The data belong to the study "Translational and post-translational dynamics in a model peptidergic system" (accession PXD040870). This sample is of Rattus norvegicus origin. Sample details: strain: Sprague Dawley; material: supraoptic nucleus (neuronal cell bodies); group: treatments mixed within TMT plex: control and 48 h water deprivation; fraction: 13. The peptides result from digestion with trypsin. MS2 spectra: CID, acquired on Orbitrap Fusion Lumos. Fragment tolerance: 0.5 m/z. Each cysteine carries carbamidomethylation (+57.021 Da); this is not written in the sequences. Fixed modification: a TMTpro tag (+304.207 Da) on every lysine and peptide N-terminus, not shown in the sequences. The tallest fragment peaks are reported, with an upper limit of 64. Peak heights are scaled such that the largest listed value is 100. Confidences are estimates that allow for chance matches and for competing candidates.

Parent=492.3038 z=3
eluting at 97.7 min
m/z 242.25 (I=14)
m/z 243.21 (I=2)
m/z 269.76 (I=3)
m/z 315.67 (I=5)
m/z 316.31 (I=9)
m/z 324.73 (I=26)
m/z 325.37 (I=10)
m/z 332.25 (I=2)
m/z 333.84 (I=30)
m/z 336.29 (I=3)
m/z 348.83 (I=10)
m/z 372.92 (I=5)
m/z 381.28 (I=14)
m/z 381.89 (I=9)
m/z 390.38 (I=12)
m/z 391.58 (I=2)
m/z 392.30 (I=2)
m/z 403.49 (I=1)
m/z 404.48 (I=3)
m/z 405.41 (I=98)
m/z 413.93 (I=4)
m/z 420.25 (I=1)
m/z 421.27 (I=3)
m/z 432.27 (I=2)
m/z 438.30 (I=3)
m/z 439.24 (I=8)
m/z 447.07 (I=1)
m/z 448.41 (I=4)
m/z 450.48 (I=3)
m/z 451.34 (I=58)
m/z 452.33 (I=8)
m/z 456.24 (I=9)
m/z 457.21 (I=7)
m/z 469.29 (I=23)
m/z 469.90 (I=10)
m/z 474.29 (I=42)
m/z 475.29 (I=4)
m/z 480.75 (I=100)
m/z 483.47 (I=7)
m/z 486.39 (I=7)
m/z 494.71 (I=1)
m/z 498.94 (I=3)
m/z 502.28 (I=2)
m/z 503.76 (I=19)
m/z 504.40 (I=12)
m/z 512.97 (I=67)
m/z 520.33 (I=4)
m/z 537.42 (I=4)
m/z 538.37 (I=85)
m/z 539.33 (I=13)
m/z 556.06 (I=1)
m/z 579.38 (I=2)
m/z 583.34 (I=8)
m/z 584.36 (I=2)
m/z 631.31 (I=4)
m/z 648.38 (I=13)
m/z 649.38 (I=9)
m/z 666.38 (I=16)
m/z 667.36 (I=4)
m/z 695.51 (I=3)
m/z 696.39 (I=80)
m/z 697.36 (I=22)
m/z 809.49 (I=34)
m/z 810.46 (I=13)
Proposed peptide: MFILQSK
Conf.: confident, 99%
Alternatives: none in contention
Mods: only the fixed ones
Elemental formula: C56[13C]14H117N11[15N]4O16S
Monoisotopic mass: 1473.8875 Da
Matched intensity: 64%
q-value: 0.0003
Measured neutral mass: 1473.890 Da
Order taken from the database: M1-F2
Assignments: 451.34 [y1+], 538.37 [y2+], 269.76 [y2++], 666.38 [y3+], 333.84 [y3++], 390.38 [y4++], 583.34 [b2+], 696.39 [b3+], 348.83 [b3++], 809.49 [b4+], 405.41 [b4++], 469.29 [b5++], 512.97 [b6++], 648.38 [y3-H2O+], 381.28 [y4-H2O++], 503.76 [b6-H2O++], 452.33 [y1+ M+1], 539.33 [y2+ M+1], 584.36 [b2+ M+1], 667.36 [y3+ M+1], 697.36 [b3+ M+1], 810.46 [b4+ M+1]